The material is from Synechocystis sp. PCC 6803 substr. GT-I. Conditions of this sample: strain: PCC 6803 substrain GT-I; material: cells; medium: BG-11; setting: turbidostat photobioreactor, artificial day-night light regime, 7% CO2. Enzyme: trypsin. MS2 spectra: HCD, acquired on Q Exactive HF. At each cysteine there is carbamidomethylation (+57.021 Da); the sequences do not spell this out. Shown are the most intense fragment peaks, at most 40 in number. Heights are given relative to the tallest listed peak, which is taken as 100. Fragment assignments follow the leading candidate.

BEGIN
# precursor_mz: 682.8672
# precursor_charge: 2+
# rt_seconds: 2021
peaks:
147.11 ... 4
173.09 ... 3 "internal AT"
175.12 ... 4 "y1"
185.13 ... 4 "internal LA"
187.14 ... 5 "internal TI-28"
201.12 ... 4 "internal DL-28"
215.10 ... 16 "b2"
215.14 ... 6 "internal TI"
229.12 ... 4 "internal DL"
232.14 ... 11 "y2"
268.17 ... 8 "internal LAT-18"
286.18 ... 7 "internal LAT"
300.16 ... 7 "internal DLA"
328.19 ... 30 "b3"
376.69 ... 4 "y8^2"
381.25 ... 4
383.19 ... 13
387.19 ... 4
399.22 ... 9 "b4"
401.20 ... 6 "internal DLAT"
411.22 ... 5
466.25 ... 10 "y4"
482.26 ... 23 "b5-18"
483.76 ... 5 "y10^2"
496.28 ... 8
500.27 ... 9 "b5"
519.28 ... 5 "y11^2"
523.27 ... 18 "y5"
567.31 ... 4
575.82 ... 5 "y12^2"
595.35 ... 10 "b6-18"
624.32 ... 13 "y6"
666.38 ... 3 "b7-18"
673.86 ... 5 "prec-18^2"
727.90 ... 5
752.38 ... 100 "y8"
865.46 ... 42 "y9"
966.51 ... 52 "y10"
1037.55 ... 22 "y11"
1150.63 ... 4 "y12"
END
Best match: VDLATIAGTGPHGR (almost certain)
Modified residues: none
Elemental formula: C58H97N19O19
Calculated monoisotopic mass: 1363.7208 Da
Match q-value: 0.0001
Protein: Dihydrolipoamide acetyltransferase component of pyruvate dehydrogenase complex (odhB, P74510)
Position in protein: 153-166
Organism: Synechocystis sp.
Order taken from the database: V1-D2, A7-G8, P11-H12